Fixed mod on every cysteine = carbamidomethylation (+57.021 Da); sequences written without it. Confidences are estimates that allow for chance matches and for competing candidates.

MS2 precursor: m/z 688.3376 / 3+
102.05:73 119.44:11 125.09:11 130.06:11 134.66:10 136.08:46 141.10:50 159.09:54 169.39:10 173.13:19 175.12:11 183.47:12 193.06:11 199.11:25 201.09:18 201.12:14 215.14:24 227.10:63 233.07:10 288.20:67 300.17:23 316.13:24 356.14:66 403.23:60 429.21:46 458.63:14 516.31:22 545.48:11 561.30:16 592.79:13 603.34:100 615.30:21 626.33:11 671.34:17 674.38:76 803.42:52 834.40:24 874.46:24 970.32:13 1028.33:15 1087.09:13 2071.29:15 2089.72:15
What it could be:
#1 IWELEYPEEAEASLDRL - 99%
Modified residues: none | Intensity explained: 75% | Bond coverage: 11 of 16 | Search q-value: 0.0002 | Source protein: BMA-UNC-87, isoform b (Bma-unc-87, A0A5S6PJF5) | Residues: 360-376
Interpreted peaks: imm E at 102.05 | imm Y at 136.08 | imm W at 159.09 | int(SL-CO) at 173.13 | int(PE-CO) at 199.11 | int(EA) at 201.09 | int(SL) at 201.12 | int(PE) at 227.10 | y2 at 288.20 | b2 at 300.17 | int(WE) at 316.13 | int(PEE) at 356.14 | y3 at 403.23 | b3 at 429.21 | y4 at 516.31 | y5 at 603.34 | y11^2 at 615.30 | b5 at 671.34 | y6 at 674.38 | y7 at 803.42 | b6 at 834.40 | y8 at 874.46

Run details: The sample comes from Brugia malayi. Conditions of this sample: material: whole worms; time: adult female; treatment: PNGase F deglycosylation in 18O water; extract: total tryptic peptides (no enrichment). Cleavage enzyme: trypsin. Acquisition details: instrument Q Exactive, fragmentation HCD.